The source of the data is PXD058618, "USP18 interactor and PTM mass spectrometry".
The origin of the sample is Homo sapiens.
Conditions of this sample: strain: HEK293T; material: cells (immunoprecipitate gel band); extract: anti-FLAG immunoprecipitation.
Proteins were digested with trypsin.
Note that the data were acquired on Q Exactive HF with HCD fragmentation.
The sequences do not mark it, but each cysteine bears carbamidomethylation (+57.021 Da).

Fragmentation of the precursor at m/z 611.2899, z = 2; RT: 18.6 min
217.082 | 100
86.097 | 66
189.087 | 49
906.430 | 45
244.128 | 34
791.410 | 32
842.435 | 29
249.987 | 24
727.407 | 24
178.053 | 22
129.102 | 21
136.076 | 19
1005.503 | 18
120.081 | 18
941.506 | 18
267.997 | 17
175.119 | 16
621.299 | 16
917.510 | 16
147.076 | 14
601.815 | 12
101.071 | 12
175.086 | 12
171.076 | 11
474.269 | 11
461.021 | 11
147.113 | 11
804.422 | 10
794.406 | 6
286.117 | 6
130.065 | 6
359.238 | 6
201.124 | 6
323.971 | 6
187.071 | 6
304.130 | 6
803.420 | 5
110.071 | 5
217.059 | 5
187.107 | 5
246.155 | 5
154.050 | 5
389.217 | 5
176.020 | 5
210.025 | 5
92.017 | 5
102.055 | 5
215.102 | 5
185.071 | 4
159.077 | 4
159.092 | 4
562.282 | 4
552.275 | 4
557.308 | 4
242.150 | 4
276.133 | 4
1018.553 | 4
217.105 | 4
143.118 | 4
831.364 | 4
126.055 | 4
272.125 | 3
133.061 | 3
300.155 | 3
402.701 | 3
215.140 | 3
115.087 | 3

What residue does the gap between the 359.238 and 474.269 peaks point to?
For a gap of 115.031, the match is aspartate (D), with residue mass 115.027.

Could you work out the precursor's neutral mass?
A neutral mass of 1220.565 Da follows from (m/z − 1.00728) × 2.

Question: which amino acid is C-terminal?
Arginine, written R.

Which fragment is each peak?
ion	m/z
Imm-L/I	86.097
Imm-E	102.055
y1	175.119
VD-CO internal	187.107
a2	189.087
VD internal	215.102
b2	217.082
y2	246.155
VDG internal	272.125
DLA internal	300.155
y3	359.238
y4	474.269
y5	621.299
y7-CH4SO	727.407
y7	791.410
y8-CH4SO	842.435
y8	906.430
y9-CH4SO	941.506
y9	1005.503

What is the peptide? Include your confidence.
SEVDGLM[+15.9949]DLAR [99%]

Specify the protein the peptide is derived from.
Dehydrodolichyl diphosphate synthase complex subunit DHDDS (DHDDS, Q86SQ9), residues 88 to 98.

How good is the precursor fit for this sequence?
m/z calculated: 611.2926. Resulting error: -4.5 ppm.

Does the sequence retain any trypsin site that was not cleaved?
No site was missed.

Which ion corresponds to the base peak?
m/z 217.082 is labelled b2, which refers to the first 2 residues (SE), charge 1+.